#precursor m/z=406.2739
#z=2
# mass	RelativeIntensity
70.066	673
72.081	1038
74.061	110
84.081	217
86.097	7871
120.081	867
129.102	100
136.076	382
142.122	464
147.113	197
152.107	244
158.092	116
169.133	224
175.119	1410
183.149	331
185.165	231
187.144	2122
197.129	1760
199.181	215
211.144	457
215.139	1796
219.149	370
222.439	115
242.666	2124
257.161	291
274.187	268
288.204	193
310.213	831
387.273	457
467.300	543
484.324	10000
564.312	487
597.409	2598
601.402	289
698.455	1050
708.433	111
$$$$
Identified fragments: 484.324 y4, 86.097 immonium L/I, 597.409 y5, 242.666 y4++, 187.144 a2, 215.139 b2, 197.129 b2-H2O, 175.119 y1, 698.455 y6, 72.081 immonium V, 310.213 b3-H2O, 70.066 immonium P, 467.300 y4-NH3, 387.273 y3, 211.144 internal IP, 183.149 internal IP-CO, 257.161 y2-NH3, 274.187 y2, 158.092 y1-NH3, 74.061 immonium T
Best match: LTIPLVR (99%)
Monoisotopic mass: 810.5327 Da
Intensity explained: 88%
Taxon: Sordaria macrospora

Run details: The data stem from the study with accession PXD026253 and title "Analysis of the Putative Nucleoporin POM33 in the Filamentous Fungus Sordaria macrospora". The material is from Sordaria macrospora. Sample details: material: mycelium; medium: biomalt maize medium (BMM), liquid; time: 3 days growth; extract: anti-TagRFP-T pulldown, in-gel tryptic digest. The enzyme used for digestion was trypsin. The instrument in this experiment was Q Exactive HF. Charge deconvolution was applied to those fragments whose charge was readable.